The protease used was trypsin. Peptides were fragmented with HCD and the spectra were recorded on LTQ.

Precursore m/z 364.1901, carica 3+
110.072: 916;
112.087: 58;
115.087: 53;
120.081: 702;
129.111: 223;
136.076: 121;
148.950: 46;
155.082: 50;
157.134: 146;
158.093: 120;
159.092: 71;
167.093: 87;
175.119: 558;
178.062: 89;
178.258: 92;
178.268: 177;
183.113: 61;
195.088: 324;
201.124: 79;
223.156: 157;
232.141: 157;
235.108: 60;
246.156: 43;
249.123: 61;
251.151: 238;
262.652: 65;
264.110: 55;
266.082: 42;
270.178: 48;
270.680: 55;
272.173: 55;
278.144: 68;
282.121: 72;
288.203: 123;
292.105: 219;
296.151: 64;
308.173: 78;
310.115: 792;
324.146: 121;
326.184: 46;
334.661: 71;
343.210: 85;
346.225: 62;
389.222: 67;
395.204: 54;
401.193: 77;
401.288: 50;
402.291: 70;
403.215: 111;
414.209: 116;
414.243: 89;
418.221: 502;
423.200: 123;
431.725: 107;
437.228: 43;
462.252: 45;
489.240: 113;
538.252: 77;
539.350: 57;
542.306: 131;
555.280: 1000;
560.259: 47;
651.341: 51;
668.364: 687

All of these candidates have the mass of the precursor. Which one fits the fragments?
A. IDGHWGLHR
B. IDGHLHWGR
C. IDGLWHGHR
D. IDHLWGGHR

Result: B, IDGHLHWGR. Matches among the b and y ions: 6 for A, 10 for B, 4 for C and 3 for D.

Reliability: confident, 99%
Fragment ions: 175.119 y1, 232.141 y2, 418.221 y3, 555.280 y4, 278.144 y4++, 668.364 y5, 403.215 y6++, 431.725 y7++, 489.240 y8++, 423.200 b4, 158.093 y1-NH3, 401.193 y3-NH3, 538.252 y4-NH3, 651.341 y5-NH3, 201.124 a2, 395.204 a4, 167.093 internal GH-CO, 195.088 internal GH, 223.156 internal HL-CO, 251.151 internal HL, 296.151 internal HW-CO, 308.173 internal GHL, 310.115 internal DGH, 324.146 internal HW, 437.228 internal LHW, 110.072 imm(H), 112.087 imm(R-NH3), 159.092 imm(W)